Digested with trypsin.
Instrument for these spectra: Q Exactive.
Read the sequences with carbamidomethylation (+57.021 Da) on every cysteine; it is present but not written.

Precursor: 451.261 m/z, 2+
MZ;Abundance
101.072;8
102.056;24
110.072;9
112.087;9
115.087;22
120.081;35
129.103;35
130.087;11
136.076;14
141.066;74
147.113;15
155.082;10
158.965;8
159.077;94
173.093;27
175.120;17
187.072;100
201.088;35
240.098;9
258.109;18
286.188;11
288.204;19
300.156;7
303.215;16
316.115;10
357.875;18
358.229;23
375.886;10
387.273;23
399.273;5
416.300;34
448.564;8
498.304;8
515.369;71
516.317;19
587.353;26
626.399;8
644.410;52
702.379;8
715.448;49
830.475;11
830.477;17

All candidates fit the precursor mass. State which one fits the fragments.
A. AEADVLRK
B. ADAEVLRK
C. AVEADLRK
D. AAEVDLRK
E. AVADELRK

The answer is ADAEVLRK, option B. Ion matches (b and y): 6 for A, 10 for B, 5 for C, 4 for D and 4 for E.

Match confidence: 0.99
Peak annotations:
187.07 → b2
159.08 → a2
515.37 → y4
644.41 → y5
715.45 → y6
201.09 → AE internal
129.10 → y1-H2O
416.30 → y3
173.09 → AE-CO internal
102.06 → imm(E)
358.23 → y6(2+)
258.11 → b3
303.22 → y2
147.11 → y1
830.48 → y7
130.09 → y1-NH3
286.19 → y2-NH3
316.12 → DAE internal
240.10 → b3-H2O
112.09 → imm(R-NH3)
626.40 → y5-H2O
498.30 → EVLR internal
300.16 → AEV internal
399.27 → y3-NH3